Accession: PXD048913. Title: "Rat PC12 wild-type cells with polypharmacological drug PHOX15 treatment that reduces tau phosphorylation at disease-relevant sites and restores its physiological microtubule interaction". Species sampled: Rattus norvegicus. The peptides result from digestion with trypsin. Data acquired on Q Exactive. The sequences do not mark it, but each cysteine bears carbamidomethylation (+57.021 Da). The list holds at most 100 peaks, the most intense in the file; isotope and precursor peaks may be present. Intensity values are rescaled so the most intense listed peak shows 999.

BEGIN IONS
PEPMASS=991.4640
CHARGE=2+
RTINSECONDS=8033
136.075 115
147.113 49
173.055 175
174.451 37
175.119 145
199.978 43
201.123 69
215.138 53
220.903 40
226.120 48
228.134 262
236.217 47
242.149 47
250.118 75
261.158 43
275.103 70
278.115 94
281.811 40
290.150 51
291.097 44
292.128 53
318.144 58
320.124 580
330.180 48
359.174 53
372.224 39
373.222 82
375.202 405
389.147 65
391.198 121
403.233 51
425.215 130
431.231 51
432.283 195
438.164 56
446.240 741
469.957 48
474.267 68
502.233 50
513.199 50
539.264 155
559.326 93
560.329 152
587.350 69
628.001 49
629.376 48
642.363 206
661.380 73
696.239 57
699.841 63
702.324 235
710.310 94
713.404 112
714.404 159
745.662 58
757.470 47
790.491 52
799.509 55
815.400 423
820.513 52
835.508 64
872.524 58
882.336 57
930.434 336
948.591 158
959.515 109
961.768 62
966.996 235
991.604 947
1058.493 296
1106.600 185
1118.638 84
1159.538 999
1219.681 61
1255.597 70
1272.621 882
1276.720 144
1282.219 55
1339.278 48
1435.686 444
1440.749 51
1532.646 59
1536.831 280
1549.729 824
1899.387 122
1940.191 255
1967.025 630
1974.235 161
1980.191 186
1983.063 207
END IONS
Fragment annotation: [(175.119, "y1 +R"), (425.215, "y3 +SY"), (539.264, "y4 +N"), (702.324, "y5 +Y"), (815.400, "y6 +L"), (930.434, "y7 +D"), (1058.493, "y8 +Q"), (1159.538, "y9 +T"), (1272.621, "y10 +L"), (1435.686, "y11 +Y"), (1549.729, "y12 +N"), (173.055, "b2 +DG"), (320.124, "b3 +F"), (710.310, "b6 +INY"), (1255.597, "y10-NH3"), (292.128, "a3"), (215.138, "int. LT"), (228.134, "int. IN"), (250.118, "int. NY-CO"), (261.158, "int. FI"), (278.115, "int. NY"), (375.202, "int. FIN"), (391.198, "int. INY"), (136.075, "imm(Y)")]
Peptide matches:
1) DGFINYLTQDLYNSYR (99%)
Mods: none; Calculated mass: 1980.9218 Da; Mass error: -4.2 ppm; Bond coverage: 13 of 15; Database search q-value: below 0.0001; Protein: Kunitz-type protease inhibitor 1 (Spint1, F7ERY9); Residues: 129-144; Taxon: Rattus norvegicus; Measured neutral mass: 1980.913 Da; Residues the ladder does not order: D1-G2, S14-Y15